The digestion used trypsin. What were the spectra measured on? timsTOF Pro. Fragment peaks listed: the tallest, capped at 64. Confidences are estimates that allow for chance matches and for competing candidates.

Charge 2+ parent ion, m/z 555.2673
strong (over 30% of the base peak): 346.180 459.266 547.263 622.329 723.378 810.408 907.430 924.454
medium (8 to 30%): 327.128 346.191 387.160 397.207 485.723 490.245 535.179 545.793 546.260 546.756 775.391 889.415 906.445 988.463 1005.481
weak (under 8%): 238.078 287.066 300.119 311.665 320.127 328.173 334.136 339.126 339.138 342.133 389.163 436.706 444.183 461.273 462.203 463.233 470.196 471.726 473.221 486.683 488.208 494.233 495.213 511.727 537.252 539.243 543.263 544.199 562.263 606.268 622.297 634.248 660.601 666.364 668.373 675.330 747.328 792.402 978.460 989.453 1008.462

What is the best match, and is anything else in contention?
{"NANSTYLNGR": 0.99}

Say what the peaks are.
- y5, 622.329
- y7, 810.408
- y8, 924.454
- y6, 723.378
- y4, 459.266
- y3, 346.180
- y8-17, 907.430
- prec-17(2+), 546.756
- b4, 387.160
- prec-18(2+), 546.260
- y8-18, 906.445
- y9-17, 978.460
- b6-17, 634.248
- b5-18, 470.196
- b7-17, 747.328
- y7-18, 792.402
- y5(2+), 311.665
- b5, 488.208
- y3-18, 328.173

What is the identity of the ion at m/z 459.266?
The m/z 459.266 peak is y4, meaning the last 4 residues (LNGR), charge 1+.